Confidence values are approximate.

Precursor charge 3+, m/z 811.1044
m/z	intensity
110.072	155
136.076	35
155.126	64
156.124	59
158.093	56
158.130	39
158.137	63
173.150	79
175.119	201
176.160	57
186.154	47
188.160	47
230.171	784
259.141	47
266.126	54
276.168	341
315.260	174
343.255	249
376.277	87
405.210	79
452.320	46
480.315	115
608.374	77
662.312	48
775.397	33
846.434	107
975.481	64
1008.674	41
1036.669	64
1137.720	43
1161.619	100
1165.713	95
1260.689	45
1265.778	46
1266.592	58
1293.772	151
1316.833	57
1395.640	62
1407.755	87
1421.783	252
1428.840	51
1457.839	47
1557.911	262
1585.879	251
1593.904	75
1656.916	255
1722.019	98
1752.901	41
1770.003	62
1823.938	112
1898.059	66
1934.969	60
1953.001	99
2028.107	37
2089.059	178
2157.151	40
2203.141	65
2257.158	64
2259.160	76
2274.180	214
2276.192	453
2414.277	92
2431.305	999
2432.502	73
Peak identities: 2431.305 precursor | 230.171 tag ion | 276.168 y2 | 1656.916 b10 | 1585.879 b9 | 343.255 b1 | 175.119 y1 | 2089.059 y15 | 315.260 a1 | 110.072 immonium H | 1293.772 b7 | 480.315 b2 | 1823.938 y13 | 846.434 y7 | 1165.713 b6 | 405.210 y3 | 608.374 b3 | 1898.059 b12 | 1036.669 b5 | 975.481 y8 | 1770.003 b11 | 1395.640 y11 | 1934.969 y14-NH3 | 1266.592 y10 | 158.093 y1-NH3 | 266.126 int HQ | 662.312 y5 | 259.141 y2-NH3 | 452.320 a2 | 1265.778 a7 | 1137.720 a6 | 1008.674 a5 | 1752.901 y12 | 136.076 immonium Y | 775.397 y6
Possible sequences:
  (tmt)-LHQAK(tmt)EQYEALQEETR (prob. 0.99)
Mods: a TMT 6/10/11-plex tag on the N-terminus and a TMT 6/10/11-plex tag on K5; Monoisotopic mass: 2430.2909 Da; Error: +0.2 ppm; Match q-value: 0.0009; Observed mass: 2430.291 Da; Residues the ladder does not order: none

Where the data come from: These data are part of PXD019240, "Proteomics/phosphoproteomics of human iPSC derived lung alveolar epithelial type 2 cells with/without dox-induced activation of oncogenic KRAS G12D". Source organism: Homo sapiens. Sample details: strain: iPSC line with NKX2-1 GFP and SFTPC tdTomato reporters; material: iPSC-derived alveolar epithelial type 2 cells; genotype: doxycycline-inducible KRAS G12D in AAVS1; extract: whole proteome; tmt mix: doxycycline vs vehicle. Digestion: trypsin. Measurements were performed with Q Exactive HF-X as the instrument. The peak lists were processed by MaxQuant, which moves fragments of known charge to their 1+ m/z.